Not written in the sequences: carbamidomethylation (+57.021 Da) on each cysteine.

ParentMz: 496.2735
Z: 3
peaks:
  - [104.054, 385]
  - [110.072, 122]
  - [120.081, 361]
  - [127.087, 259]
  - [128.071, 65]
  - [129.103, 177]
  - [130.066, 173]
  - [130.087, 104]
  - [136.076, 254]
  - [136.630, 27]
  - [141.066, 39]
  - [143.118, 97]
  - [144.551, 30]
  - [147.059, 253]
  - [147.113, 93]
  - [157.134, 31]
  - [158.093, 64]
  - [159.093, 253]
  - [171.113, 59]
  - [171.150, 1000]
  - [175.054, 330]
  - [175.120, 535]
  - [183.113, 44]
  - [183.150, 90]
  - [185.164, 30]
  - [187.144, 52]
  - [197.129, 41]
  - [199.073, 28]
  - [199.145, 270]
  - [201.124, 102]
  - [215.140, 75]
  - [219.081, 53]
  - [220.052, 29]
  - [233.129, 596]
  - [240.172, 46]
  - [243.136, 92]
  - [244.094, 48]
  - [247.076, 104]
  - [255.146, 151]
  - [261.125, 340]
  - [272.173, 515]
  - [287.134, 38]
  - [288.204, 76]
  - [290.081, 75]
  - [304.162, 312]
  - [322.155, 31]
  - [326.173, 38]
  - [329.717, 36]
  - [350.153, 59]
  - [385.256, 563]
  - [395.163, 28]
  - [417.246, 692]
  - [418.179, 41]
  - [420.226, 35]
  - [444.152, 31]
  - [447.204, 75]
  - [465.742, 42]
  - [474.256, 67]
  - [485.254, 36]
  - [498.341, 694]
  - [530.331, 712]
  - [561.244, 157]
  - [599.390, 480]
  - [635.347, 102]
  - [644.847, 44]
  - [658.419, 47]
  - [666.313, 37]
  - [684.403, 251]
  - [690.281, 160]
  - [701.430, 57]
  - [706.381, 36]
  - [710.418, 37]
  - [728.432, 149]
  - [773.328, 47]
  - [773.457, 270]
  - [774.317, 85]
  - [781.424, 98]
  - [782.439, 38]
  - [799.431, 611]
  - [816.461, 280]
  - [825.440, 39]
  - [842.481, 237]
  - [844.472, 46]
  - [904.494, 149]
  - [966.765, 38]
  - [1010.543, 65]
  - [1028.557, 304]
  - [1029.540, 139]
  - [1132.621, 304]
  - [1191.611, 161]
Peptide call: VVPYWNETILPR (99%)
Mods: none
Formula: C71H107N17O18
Theoretical neutral mass: 1485.7980 Da
Error: +0.5 ppm
Backbone bonds with an ion: 10 of 11
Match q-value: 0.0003
Precursor neutral mass: 1485.799 Da
Order not shown by the fragments: none
Fragment assignments: Y immonium = 136.076, y1-17 = 158.093, W immonium = 159.093, a2 = 171.150, y1 = 175.120, b2 = 199.145, y2-17 = 255.146, y2 = 272.173, y3 = 385.256, int(PYW) = 447.204, y4 = 498.341, int(PYWN) = 561.244, y5 = 599.390, y6-18 = 710.418, y6 = 728.432, y7 = 842.481, y8-18 = 1010.543, y8 = 1028.557, y9 = 1191.611

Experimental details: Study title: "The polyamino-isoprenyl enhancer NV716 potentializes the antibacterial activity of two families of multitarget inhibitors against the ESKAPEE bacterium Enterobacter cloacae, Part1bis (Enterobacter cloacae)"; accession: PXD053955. The sample derives from Enterobacter cloacae. The study tests whether the membrane-permeabilizing enhancer NV716 lets oxadiazolone (OX) and cyclipostin/cyclophostin (CyC) inhibitors act on Enterobacter cloacae. It identifies their protein targets by click-chemistry activity-based protein profiling. Cultures were treated with alkyne probes iBPyneOX or CyC32yne plus NV716, or DMSO plus NV716 as the control. Biotin-clicked proteins were enriched on streptavidin and compared by label-free quantification. Recorded for this sample: strain: ATCC 23355; material: cell lysate; extract: streptavidin enrichment of click-labelled proteins. Enzymatic digestion was performed using trypsin. Analysis was carried out on Q Exactive Plus. Fragment peaks have been charge-reduced to 1+ wherever their charge could be determined.